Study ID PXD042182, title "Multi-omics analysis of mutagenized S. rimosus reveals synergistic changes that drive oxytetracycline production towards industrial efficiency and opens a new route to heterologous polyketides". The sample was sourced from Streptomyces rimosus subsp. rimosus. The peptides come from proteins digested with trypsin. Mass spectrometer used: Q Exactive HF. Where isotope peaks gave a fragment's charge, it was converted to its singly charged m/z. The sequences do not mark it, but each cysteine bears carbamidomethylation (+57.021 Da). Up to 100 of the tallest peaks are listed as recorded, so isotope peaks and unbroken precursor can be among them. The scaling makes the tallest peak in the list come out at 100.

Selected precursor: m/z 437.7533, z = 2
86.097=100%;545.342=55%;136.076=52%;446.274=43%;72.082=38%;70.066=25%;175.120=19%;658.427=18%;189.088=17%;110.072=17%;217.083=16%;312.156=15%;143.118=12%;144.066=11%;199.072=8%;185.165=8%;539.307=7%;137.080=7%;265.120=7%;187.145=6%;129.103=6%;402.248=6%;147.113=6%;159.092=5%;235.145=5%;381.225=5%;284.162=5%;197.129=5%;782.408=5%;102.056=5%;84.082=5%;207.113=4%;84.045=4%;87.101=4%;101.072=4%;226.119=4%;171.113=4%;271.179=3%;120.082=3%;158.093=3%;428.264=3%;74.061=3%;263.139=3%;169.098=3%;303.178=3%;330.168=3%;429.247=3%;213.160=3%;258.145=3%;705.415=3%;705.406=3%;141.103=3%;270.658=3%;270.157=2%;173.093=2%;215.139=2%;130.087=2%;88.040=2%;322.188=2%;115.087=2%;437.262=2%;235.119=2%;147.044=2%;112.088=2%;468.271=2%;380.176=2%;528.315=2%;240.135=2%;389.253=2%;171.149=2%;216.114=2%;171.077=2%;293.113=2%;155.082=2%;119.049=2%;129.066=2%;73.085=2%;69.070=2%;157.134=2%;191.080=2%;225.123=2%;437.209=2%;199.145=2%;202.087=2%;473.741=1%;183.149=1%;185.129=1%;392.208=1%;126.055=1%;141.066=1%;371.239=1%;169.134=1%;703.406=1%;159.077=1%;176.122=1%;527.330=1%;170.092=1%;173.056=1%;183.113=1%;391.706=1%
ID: DTIVGTLR (confidence 0.95)
Formula: C37H67N11O13 | Share of listed intensity explained: 57% | Cleavages seen: 5 of 7 | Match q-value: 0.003 | From protein: DUF2795 domain-containing protein (SRIMR7_36680, A0ABY3ZBM1) | Protein positions: 89-96 | Species: Streptomyces rimosus | Observed mass: 873.492 Da | Order not shown by the fragments: D1-T2, T6-L7
Fragment assignments:
175.12: y1
389.25: y3
446.27: y4
545.34: y5
658.43: y6
217.08: b2
330.17: b3
158.09: y1-17
271.18: y2-17
371.24: y3-18
428.26: y4-18
527.33: y5-18
528.32: y5-17
199.07: b2-18
312.16: b3-18
88.04: a1
189.09: a2
141.07: int GT-18
159.08: int GT
185.17: int IV-28
187.15: int TI-28
197.13: int TI-18
213.16: int IV
215.14: int TI
240.14: int VGT-18
258.15: int VGT
72.08: imm(V)
74.06: imm(T)
86.10: imm(L/I)
112.09: imm(R-17)
73.09: imm(V) M+1
87.10: imm(L/I) M+1
176.12: y1 M+1